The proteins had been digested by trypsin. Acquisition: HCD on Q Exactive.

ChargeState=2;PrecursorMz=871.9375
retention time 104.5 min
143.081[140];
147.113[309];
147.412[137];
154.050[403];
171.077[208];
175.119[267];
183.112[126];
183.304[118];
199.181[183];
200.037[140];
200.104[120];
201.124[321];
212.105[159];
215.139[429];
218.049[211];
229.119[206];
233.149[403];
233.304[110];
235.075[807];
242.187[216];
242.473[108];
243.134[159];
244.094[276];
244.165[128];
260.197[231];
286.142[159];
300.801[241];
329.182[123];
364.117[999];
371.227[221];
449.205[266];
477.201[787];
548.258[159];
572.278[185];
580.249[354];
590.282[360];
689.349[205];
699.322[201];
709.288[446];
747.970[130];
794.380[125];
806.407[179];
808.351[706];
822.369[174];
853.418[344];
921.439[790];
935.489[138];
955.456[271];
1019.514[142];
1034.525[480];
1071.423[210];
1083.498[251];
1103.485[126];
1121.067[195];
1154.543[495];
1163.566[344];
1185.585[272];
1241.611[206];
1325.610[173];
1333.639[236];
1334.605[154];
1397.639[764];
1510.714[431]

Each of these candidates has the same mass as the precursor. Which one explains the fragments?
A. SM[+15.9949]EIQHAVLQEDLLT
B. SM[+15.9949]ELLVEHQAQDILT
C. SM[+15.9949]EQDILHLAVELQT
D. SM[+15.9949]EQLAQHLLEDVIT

Which one? B, SM[+15.9949]ELLVEHQAQDILT.

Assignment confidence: 0.99
Interpreted peaks:
mz,ion
171.077,b(2)-CH4SO
215.139,y(2)-H2O
233.149,y(2)
235.075,b(2)
364.117,b(3)
449.205,a(4)
477.201,b(4)
572.278,b(5)-H2O
590.282,b(5)
689.349,b(6)
699.322,b(12)²⁺
955.456,b(8)
1019.514,b(9)-CH4SO
1083.498,b(9)
1154.543,b(10)
1333.639,b(12)-CH4SO
1397.639,b(12)
1510.714,b(13)